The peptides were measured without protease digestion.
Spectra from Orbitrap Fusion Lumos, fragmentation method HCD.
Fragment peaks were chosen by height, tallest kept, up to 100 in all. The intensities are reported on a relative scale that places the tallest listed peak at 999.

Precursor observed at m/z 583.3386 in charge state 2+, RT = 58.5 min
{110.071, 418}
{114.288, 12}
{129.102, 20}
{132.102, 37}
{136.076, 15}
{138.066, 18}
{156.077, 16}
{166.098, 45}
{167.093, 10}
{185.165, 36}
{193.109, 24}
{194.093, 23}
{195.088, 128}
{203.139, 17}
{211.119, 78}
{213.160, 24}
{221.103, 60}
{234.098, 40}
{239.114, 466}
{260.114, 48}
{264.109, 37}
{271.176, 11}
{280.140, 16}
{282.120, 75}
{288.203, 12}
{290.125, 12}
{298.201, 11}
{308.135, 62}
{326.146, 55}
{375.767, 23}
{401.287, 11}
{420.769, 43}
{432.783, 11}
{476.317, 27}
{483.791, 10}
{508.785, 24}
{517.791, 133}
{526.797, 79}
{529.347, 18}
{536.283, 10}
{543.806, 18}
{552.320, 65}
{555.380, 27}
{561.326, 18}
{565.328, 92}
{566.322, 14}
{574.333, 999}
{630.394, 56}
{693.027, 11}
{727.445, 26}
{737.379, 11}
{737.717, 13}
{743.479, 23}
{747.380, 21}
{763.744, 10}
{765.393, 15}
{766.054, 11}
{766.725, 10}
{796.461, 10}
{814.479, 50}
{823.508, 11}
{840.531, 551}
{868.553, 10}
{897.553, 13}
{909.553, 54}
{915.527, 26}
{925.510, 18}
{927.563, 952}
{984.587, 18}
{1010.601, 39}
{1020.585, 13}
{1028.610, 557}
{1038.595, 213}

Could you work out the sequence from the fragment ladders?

Neutral precursor mass: 1164.663 Da, from m/z 583.3386 at charge 2+.

y series (read from the C-terminus; start 19.018, water plus a proton):
y1 132.102: +113.084 = L/I
y2 288.203: +156.101 = R
y3 401.287: +113.084 = L/I
y4 529.347: +128.060 = Q
y5 630.394: +101.047 = T
y6 743.479: +113.085 = L/I
y7 840.531: +97.052 = P
y8 927.563: +87.032 = S
y9 1028.610: +101.047 = T
Last y ion to whole peptide (MH+): 137.06 = H

b series, N-terminal residue first, counted from a proton (1.007):
b2 239.114: +238.107 = a gap that could be H + T
b3 326.146: +87.032 = S
b5 536.283: +210.137 = a gap that could be L/I + P
b7 765.393: +229.110 = a gap that could be Q + T
How far from the last b ion to MH+ minus water? 382.27 = an unread stretch

The spectrum matches HTSPLTQIRL, whose calculated mass is 1164.662 Da. These steps cannot tell L from I.

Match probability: 99%
Peaks accounted for: 110.071 (H immonium); 132.102 (y1); 211.119 (a2); 221.103 (b2-H2O); 239.114 (b2); 271.176 (y2-NH3); 288.203 (y2); 308.135 (b3-H2O); 326.146 (b3); 401.287 (y3); 420.769 (y7++); 508.785 (b9-H2O++); 517.791 (b9++); 529.347 (y4); 536.283 (b5); 574.333 (prec-H2O++); 630.394 (y5); 743.479 (y6); 747.380 (b7-H2O); 765.393 (b7); 823.508 (y7-NH3); 840.531 (y7); 909.553 (y8-H2O); 927.563 (y8); 1010.601 (y9-H2O); 1028.610 (y9)